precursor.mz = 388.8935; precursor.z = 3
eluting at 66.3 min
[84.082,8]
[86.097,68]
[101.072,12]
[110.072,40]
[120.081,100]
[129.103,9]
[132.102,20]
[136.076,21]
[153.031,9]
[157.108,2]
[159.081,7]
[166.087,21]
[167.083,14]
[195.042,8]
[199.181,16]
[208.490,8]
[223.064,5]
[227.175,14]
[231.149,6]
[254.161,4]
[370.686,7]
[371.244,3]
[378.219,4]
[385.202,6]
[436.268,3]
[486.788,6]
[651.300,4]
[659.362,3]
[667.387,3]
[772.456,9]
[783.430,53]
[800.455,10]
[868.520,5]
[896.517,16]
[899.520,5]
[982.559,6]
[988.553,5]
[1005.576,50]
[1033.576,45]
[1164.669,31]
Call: RPMLERIHL (very likely, 95%) / RPMELRHLL (long shot, 5%)
The evidence is split between these peptides.
PTMs: none; Theoretical neutral mass: 1163.6597 Da; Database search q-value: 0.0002; Observed mass: 1163.659 Da; Order not shown by the fragments: R1-P2, E5-R6
What each peak is for the leading candidate:
- 86.097: immonium L/I
- 783.430: b6
- 1005.576: a8
- 1033.576: b8
- 110.072: immonium H
- 1164.669: precursor
- 132.102: y1
- 896.517: b7
- 385.202: b3
- 868.520: a7
- 254.161: b2
- 667.387: y5

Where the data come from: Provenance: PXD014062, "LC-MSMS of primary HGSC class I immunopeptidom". The sample material stems from Homo sapiens. The peptides were not produced by a protease digestion step. MS used: Q Exactive HF.